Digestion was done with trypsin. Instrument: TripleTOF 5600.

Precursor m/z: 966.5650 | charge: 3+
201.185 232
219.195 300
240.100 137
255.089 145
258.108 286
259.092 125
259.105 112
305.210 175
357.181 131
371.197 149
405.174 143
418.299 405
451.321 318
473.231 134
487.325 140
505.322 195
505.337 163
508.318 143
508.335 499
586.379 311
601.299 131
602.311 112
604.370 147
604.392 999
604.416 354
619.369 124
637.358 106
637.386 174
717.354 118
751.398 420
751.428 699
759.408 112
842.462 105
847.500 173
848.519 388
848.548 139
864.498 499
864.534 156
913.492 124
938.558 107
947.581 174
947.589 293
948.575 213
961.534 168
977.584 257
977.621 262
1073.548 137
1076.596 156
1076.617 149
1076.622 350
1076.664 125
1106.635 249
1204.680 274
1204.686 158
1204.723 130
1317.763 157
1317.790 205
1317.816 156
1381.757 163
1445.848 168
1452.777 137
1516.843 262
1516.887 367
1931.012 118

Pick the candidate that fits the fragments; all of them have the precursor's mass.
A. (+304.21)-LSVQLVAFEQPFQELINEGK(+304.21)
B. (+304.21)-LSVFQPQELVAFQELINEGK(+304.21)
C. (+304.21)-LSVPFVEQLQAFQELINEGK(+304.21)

C, which is (+304.21)-LSVPFVEQLQAFQELINEGK(+304.21). Counting the matched b and y ions gives 12 for A, 15 for B and 19 for C.

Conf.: near certain
Annotated peaks:
internal-EQ-H2O: 240.100
internal-EQ: 258.108
whole tag: 305.210
internal-FQE: 405.174
b1+: 418.299
y1+: 451.321
b2-H2O+: 487.325
b2+: 505.322
y2+: 508.335
b3-H2O+: 586.379
internal-PFVEQ: 601.299
b3+: 604.392
y3-H2O+: 619.369
y3+: 637.386
y4+: 751.428
y5-NH3+: 847.500
b5+: 848.519
y5+: 864.498
b6+: 947.589
y6+: 977.584
b7+: 1076.622
y7+: 1106.635
b8+: 1204.686
b9+: 1317.763
y9+: 1381.757
b10+: 1445.848
y10+: 1452.777
b11+: 1516.887